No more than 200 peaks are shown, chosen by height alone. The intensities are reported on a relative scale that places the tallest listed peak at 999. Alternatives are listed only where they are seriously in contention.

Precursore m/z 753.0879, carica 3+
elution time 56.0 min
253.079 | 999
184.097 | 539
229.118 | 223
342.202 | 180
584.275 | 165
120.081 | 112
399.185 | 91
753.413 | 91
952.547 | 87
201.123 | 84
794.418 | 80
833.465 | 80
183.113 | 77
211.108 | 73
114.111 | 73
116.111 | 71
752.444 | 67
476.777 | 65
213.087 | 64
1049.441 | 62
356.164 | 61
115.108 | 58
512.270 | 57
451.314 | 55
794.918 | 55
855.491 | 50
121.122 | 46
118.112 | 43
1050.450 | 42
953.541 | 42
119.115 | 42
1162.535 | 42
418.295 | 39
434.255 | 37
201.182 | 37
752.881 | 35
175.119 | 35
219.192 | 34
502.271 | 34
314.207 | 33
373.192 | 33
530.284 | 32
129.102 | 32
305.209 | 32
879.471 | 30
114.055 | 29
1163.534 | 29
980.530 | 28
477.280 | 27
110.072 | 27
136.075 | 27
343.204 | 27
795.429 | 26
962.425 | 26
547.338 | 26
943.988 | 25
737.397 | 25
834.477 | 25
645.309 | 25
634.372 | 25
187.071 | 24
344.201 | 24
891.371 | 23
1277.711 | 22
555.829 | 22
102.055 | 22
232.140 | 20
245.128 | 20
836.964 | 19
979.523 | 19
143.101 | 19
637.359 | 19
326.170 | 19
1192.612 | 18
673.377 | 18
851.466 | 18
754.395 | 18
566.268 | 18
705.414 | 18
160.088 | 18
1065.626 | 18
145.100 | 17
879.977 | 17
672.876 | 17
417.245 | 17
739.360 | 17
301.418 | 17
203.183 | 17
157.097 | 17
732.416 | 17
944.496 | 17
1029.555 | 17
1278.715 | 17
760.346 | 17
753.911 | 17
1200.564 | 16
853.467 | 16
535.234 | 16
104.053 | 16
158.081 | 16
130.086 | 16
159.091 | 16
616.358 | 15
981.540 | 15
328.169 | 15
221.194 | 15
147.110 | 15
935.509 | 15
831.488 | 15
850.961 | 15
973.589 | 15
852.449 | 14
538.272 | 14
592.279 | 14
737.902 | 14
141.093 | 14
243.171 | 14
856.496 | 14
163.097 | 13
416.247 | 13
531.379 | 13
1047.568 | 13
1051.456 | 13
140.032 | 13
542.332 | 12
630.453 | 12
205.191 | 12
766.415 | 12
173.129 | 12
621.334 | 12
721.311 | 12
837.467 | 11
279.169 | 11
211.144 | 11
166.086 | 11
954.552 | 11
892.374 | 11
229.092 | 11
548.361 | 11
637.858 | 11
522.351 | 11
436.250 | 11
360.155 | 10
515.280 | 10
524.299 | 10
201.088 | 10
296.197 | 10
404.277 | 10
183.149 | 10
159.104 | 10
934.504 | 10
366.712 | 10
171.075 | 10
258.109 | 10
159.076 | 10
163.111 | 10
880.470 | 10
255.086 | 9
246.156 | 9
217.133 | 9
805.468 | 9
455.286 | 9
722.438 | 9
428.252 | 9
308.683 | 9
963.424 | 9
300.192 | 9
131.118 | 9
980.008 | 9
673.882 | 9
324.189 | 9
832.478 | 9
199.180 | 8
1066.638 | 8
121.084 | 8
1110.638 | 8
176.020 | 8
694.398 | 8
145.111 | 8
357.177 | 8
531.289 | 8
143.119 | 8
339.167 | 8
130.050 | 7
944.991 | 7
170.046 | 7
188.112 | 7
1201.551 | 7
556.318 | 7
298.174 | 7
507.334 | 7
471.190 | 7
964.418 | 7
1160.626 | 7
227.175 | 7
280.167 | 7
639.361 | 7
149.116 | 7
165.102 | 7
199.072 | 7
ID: (+304.21)-EISAQFPDLPPLLDIER
How sure: probable, 90%
Could also be: none found
Molecular formula: C96[13C]7H165N24[15N]O31; Calculated monoisotopic mass: 2256.2309 Da; Precursor mass error: +4.9 ppm; Share of listed intensity explained: 16%; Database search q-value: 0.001
Peaks accounted for:
y1 +R: 175.119
y3 +IE: 417.245
y7: 855.491
y7^2: 428.252
y8 +P: 952.547
y8^2: 476.777
y9 +L: 1065.626
y11 +PD: 1277.711
y11^2: 639.361
b1 +(+304.21)-E: 434.255
b2 +I: 547.338
b3 +S: 634.372
b4 +A: 705.414
b5 +Q: 833.465
b6 +F: 980.530
b8 +PD: 1192.612
y8-NH3: 935.509
b3-H2O: 616.358
a5: 805.468
Imm-E: 102.055
reporter: 114.111
reporter: 115.108
reporter: 116.111
reporter: 118.112
reporter: 119.115
reporter: 121.122
y8^2 iso1: 477.280
y7 iso1: 856.496
b6 iso1: 981.540
y9 iso1: 1066.638
y11 iso1: 1278.715

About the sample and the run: The origin of the sample is Penaeus vannamei. Sample conditions: material: hepatopancreas; treatment: white spot syndrome virus infection; time: 12 h post infection. The enzyme used for digestion was trypsin. Acquisition instrument: Q Exactive HF.